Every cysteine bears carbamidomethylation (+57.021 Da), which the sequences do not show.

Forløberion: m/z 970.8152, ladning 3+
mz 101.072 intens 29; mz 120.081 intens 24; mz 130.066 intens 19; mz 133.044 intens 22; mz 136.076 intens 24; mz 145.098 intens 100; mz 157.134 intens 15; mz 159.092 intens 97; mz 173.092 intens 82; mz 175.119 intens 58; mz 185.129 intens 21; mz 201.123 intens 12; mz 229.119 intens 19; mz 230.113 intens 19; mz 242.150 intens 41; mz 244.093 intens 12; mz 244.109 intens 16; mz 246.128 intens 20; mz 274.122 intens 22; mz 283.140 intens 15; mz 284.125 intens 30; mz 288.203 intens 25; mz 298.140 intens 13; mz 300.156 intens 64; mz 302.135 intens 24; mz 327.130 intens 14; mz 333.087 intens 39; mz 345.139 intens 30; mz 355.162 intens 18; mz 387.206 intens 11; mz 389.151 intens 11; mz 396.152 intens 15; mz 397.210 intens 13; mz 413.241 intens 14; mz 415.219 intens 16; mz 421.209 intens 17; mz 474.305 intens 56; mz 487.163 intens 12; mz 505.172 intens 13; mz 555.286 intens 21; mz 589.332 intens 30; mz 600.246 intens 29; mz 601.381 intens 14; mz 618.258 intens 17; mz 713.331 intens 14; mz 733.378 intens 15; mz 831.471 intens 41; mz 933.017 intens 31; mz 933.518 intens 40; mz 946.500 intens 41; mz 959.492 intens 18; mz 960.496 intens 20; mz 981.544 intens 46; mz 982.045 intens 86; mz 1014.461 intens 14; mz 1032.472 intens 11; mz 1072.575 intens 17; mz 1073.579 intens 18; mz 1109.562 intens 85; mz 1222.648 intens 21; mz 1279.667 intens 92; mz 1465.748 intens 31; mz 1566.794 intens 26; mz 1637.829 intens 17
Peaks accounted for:
175.119	y1+ +R
288.203	y2+ +L
474.305	y4+ +SV
589.332	y5+ +D
831.471	y6+ +K[GG]
946.500	y7+ +D
1109.562	y8+ +Y
555.286	y8++
1222.648	y9+ +I
1279.667	y10+ +G
1465.748	y11+ +W
733.378	y11++
1566.794	y12+ +T
1637.829	y13+ +A
173.092	b2+ +TA
230.113	b3+ +G
345.139	b4+ +D
505.172	b5+ +C
618.258	b6+ +L
1032.472	b10+
327.130	b4-H2O+
487.163	b5-H2O+
600.246	b6-H2O+
713.331	b7-H2O+
1014.461	b10-H2O+
145.098	a2+
201.123	int(LD-CO)
229.119	int(LD)
242.150	int(LQ)
244.093	int(AGD)
244.109	int(WG)
246.128	int(CL-CO)
274.122	int(CL)
284.125	int(DSV-H2O)
302.135	int(DSV)
333.087	int(GDC)
387.206	int(CLL)
389.151	int(DCL)
415.219	int(LDSV)
101.072	imm(Q)
133.044	imm(C(cam))
136.076	imm(Y)
159.092	imm(W)
First choice: TAGDCLLDSVLQATWGIYDK[GG]DSVLR, very high
Modified residues: a diglycine remnant of ubiquitin on K20
Molecular formula: C126H200N34O43S
Calculated mass: 2909.4229 Da
Precursor mass error: +0.3 ppm
Explained intensity: 72%
Backbone bonds with an ion: 18 of 24
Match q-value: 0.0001
Protein's organism: Homo sapiens
Neutral mass: 2909.424 Da
Stretches of unproven order: T1-A2, L7-V10, L11-Q12, S22-V23

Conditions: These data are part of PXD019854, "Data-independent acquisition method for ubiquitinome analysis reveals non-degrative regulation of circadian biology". The sample was sourced from Homo sapiens. Conditions of this sample: strain: U2OS; material: cells; treatment: MG132 (proteasome inhibitor); dose: 10 µM; time: 4 h; medium: DMEM with 10% fetal bovine serum; extract: diGly (K-ε-GG) antibody enrichment; fraction: pool P1. The digesting enzyme was trypsin. The fragmentation method was HCD, and the measurements were made on Q Exactive.